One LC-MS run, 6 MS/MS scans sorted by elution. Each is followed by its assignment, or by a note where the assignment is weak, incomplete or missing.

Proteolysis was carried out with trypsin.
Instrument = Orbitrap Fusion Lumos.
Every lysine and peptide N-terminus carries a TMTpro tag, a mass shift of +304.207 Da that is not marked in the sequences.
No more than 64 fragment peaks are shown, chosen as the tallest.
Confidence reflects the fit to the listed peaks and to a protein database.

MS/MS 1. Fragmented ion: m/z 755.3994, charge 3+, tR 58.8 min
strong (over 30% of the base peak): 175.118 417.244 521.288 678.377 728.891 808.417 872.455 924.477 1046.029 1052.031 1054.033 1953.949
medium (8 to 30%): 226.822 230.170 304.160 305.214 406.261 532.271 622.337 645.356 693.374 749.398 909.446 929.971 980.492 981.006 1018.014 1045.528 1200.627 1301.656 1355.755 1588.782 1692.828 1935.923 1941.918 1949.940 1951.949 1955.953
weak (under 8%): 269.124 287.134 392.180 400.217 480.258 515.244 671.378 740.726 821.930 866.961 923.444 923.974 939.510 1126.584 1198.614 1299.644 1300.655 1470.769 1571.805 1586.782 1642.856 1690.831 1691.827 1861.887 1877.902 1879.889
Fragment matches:
175.118  y1
304.160  y2
417.244  y3
532.271  y4
645.356  y5
808.417  y6
923.444  y7
1355.755  y8
678.377  y8 2+
1470.769  y9
1642.856  y11
821.930  y11 2+
872.455  y12 2+
929.971  y13 2+
406.261  b1
521.288  b2
622.337  b3
693.374  b4
909.446  b6
671.378  b7 2+
728.891  b8 2+
866.961  b10 2+
924.477  b11 2+
287.134  y2-NH3
400.217  y3-NH3
515.244  y4-NH3
749.398  p-H2O 3+
392.180  int. DYL
305.214  whole tag
Hits:
- TDTATDKDYLDIER: high
Mass error: -2.9 ppm; Backbone bonds with an ion: 13 of 13; Order taken from the database: none

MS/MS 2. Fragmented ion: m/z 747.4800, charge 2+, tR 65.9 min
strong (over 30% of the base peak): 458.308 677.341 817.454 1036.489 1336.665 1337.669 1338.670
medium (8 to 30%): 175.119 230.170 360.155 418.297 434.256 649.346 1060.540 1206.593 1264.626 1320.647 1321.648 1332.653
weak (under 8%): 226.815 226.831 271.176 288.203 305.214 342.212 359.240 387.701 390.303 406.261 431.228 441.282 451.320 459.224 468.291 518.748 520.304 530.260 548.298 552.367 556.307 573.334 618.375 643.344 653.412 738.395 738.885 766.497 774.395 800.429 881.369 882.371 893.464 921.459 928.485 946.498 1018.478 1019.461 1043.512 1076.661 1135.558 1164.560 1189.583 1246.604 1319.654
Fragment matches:
451.320  y1
552.367  y2
653.412  y3
766.497  y4
1076.661  y8
418.297  b1
390.303  a1
305.214  whole tag
Hits:
- LPGGVITTK: medium
Probably mixed in: ENEPFDVALR, charge 2, m/z 747.40; its peaks: y1 175.119, y2 288.203, y3 359.240, y4 458.308, b2 548.298, y5 573.334, b3 677.341, b4 774.395, y7 817.454, b5 921.459, y8 946.498, b6 1036.489, y9 1060.540, b7 1135.558, b8 1206.593

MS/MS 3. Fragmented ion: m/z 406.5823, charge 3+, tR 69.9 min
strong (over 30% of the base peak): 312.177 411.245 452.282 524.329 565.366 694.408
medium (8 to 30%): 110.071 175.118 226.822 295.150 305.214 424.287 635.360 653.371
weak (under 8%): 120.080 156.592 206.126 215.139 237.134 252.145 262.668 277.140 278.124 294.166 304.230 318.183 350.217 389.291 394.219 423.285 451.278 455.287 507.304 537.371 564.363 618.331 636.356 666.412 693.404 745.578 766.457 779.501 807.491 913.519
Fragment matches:
175.118  y1
312.177  y2
156.592  y2 2+
411.245  y3
206.126  y3 2+
524.329  y4
262.668  y4 2+
653.371  y5
766.457  y6
452.282  b1
565.366  b2
694.408  b3
807.491  b4
294.166  y2-H2O
295.150  y2-NH3
394.219  y3-NH3
507.304  y4-NH3
635.360  y5-H2O
318.183  y5-H2O 2+
424.287  a1
537.371  a2
666.412  a3
779.501  a4
237.134  int. VH
350.217  int. LVH
455.287  int. LELV
110.071  immonium H
120.080  immonium F
305.214  whole tag
Hits:
- FLELVHR: high
Mass error: -0.2 ppm; Backbone bonds with an ion: 6 of 6; Order taken from the database: none

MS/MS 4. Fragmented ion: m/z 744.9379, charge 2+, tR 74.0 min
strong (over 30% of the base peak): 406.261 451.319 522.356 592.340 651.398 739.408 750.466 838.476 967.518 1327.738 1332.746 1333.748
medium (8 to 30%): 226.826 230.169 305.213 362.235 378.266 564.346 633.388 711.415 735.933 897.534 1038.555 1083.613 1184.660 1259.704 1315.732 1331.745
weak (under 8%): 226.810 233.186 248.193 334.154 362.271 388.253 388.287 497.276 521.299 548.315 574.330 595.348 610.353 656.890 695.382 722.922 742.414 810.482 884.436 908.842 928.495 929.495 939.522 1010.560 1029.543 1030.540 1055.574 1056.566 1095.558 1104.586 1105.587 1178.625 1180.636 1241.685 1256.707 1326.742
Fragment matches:
451.319  y1
522.356  y2
651.398  y3
750.466  y4
897.534  y5
1083.613  y6
406.261  b1
592.340  b2
739.408  b3
838.476  b4
967.518  b5
1038.555  b6
633.388  y3-H2O
574.330  b2-H2O
378.266  a1
564.346  a2
711.415  a3
810.482  a4
939.522  a5
1010.560  a6
735.933  p-H2O 2+
334.154  int. WF
305.213  whole tag
Hits:
- TWFVEAK: high
Mass error: -1.4 ppm; Backbone bonds with an ion: 6 of 6; Order taken from the database: none

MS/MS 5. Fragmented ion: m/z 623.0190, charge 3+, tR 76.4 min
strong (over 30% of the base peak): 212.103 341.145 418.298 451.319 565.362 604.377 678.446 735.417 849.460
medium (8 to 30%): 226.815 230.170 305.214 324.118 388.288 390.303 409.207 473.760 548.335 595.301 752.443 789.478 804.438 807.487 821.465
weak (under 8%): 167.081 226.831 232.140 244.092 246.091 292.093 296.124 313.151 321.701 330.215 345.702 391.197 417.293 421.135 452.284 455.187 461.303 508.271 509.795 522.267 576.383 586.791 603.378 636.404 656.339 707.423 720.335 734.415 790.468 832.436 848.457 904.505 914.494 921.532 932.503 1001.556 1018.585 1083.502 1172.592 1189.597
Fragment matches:
451.319  y1
565.362  y2
678.446  y3
807.487  y4
921.532  y5
1018.585  y6
509.795  y6 2+
418.298  b1
604.377  b2
735.417  b3
849.460  b4
1189.597  b7
548.335  y2-NH3
789.478  y4-H2O
790.468  y4-NH3
904.505  y5-NH3
1001.556  y6-NH3
832.436  b4-NH3
390.303  a1
576.383  a2
707.423  a3
821.465  a4
212.103  int. NP
244.092  int. NE
246.091  int. MN
341.145  int. PNE
455.187  int. NPNE
305.214  whole tag
Hits:
- IWMNPNELNK: high
Mass error: +1.8 ppm; Backbone bonds with an ion: 9 of 9; Order taken from the database: none

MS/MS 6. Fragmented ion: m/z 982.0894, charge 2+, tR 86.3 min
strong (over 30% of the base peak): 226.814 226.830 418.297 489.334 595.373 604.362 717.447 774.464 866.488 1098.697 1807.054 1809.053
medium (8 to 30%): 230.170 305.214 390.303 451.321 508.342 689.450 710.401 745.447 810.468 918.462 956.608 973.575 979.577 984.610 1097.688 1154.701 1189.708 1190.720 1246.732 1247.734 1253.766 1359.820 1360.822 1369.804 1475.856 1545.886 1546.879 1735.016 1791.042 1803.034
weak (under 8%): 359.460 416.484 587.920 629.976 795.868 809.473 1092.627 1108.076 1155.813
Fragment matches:
451.321  y1
508.342  y2
595.373  y3
710.401  y4
809.473  y5
866.488  y6
979.577  y7
1189.708  y9
1246.732  y10
1359.820  y11
1545.886  y13
418.297  b1
489.334  b2
604.362  b3
717.447  b4
774.464  b5
984.610  b7
1097.688  b8
1154.701  b9
1253.766  b10
390.303  a1
689.450  a4
956.608  a7
973.575  p-NH3 2+
305.214  whole tag
1247.734  y10 13C
1546.879  y13 13C
Hits:
- LADLGPLIGVDSGK: high
Mass error: -0.2 ppm; Backbone bonds with an ion: 12 of 13; Order taken from the database: P6-L7